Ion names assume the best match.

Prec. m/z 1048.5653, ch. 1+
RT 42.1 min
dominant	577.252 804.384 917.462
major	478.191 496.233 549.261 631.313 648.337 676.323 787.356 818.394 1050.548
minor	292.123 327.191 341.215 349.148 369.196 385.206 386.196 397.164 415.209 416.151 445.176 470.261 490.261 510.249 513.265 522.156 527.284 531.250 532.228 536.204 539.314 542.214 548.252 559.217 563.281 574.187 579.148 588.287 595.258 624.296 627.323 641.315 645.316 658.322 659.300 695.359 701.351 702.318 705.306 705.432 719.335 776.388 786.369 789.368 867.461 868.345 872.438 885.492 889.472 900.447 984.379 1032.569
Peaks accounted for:
y8: 885.492
b2 +YQ: 292.123
b3 +G: 349.148
b4 +E: 478.191
b5 +V: 577.252
b6 +V: 676.323
b7 +Q: 804.384
b8 +I: 917.462
y8-H2O: 867.461
b6-H2O: 658.322
b6-NH3: 659.300
b7-H2O: 786.369
b7-NH3: 787.356
b8-NH3: 900.447
a5: 549.261
a6: 648.337
a7: 776.388
a8: 889.472
int VQI: 341.215
int GEVV: 385.206
Candidate sequences: {"YQGEVVQIL": "99%"}
PTMs: none | Share of listed intensity explained: 47% | Backbone bonds with an ion: 8 of 8 | From protein: Triple functional domain protein (TRIO, O75962) | Observed mass: 1047.558 Da | Order taken from the database: none

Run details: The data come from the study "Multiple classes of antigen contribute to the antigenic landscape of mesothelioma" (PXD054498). organism=Homo sapiens. Sample conditions: material: pleural effusion cells; clinical group: epithelioid malignant pleural mesothelioma; extract: HLA class I peptides (W6/32 immunoprecipitation). Data were acquired on peptides that had not been treated with a protease. Instrument = Bruker Daltonics timsTOF series.